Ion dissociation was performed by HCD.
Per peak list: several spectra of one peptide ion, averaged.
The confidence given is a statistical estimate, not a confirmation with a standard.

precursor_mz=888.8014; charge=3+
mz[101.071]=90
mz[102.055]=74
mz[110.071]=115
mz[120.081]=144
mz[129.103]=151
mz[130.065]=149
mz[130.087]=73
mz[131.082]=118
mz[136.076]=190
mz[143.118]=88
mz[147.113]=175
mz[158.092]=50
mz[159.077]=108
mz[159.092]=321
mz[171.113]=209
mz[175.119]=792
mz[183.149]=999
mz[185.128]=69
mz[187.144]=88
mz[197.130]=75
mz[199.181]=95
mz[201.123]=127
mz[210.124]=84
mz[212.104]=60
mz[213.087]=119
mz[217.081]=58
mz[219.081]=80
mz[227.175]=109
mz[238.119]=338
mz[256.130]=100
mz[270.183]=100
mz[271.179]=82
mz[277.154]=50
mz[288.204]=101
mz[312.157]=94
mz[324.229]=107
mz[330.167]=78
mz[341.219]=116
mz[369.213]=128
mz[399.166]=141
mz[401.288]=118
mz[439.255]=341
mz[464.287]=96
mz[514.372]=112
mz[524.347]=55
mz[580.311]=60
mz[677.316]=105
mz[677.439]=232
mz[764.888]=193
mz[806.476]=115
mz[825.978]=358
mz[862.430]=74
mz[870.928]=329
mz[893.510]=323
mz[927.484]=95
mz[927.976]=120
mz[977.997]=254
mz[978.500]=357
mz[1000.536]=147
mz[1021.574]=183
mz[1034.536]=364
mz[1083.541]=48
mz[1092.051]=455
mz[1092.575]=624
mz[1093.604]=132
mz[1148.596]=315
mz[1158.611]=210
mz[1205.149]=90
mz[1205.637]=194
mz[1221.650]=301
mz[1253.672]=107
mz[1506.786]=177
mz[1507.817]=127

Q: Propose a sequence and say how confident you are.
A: {"GTPLLDLTIPDWVEAQSEYLLLR with a sodium ion in place of a proton (+21.982 Da) (unlocalised)": 0.99}

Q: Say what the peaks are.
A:
  175.119 y(1)
  288.204 y(2)
  401.288 y(3)
  514.372 y(4)
  677.439 y(5)
  806.476 y(6)
  893.510 y(7)
  1221.650 y(10)
  1506.786 y(12)
  870.928 y(14)++
  927.484 y(15)++
  977.997 y(16)++
  1034.536 y(17)++
  1092.051 y(18)++
  1148.596 y(19)++
  1205.149 y(20)++
  1253.672 y(21)++
  159.077 b(2)
  256.130 b(3)
  369.213 b(4)
  1158.611 b(11)
  158.092 y(1)-NH3
  271.179 y(2)-NH3
  862.430 y(14)-NH3++
  1083.541 y(18)-NH3++
  238.119 b(3)-H2O
  464.287 b(5)-H2O
  131.082 a(2)
  341.219 a(4)
  199.181 internal LL-CO
  217.081 internal SE
  227.175 internal LL
  277.154 internal YL
  312.157 internal DLT-H2O
  324.229 internal PLL
  330.167 internal DLT
  439.255 internal PLLD
  101.071 Q immonium
  102.055 E immonium
  136.076 Y immonium
  159.092 W immonium
  927.976 y(15)++ isotope
  978.500 y(16)++ isotope
  1205.637 y(20)++ isotope